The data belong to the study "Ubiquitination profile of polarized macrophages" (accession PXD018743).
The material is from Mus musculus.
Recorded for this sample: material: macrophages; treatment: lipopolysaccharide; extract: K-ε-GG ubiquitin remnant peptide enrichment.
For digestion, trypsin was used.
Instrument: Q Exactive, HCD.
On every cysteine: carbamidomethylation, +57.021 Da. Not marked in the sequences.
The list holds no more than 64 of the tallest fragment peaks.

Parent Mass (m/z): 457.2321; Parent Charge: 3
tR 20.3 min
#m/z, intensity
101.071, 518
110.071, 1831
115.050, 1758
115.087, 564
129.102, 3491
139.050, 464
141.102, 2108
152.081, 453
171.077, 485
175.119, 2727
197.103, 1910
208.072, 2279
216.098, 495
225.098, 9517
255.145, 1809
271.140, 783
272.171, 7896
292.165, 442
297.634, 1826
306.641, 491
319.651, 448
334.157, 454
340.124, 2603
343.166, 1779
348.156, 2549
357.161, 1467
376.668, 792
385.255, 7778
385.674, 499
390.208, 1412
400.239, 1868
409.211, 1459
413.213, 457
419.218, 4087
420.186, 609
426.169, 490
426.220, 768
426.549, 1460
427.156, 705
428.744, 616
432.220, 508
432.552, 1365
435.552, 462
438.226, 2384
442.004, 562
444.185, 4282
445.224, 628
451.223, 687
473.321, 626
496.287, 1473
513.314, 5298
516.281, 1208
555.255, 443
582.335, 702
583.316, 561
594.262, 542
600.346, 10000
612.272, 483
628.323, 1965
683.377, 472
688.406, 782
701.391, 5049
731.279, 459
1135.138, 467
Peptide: SHDSK[GG]TSQLPR, near certain
Formula: C55H92N20O21 | Calculated mass: 1368.6746 Da | Explained intensity: 56% | Bond coverage: 9 of 10 | Source protein: Myelin expression factor 2 (Myef2, Q8C854) | Observed mass: 1368.674 Da
Peak identities: 175.119 (y1); 272.171 (y2); 385.255 (y3); 513.314 (y4); 600.346 (y5); 701.391 (y6); 225.098 (b2); 340.124 (b3); 427.156 (b4); 385.674 (b6++); 255.145 (y2-NH3); 496.287 (y4-NH3); 582.335 (y5-H2O); 583.316 (y5-NH3); 292.165 (y5-NH3++); 683.377 (y6-H2O); 376.668 (b6-H2O++); 420.186 (b7-H2O++); 197.103 (a2); 451.223 (precursor-H2O+++); 216.098 (internal-SQ); 101.071 (immonium Q); 110.071 (immonium H)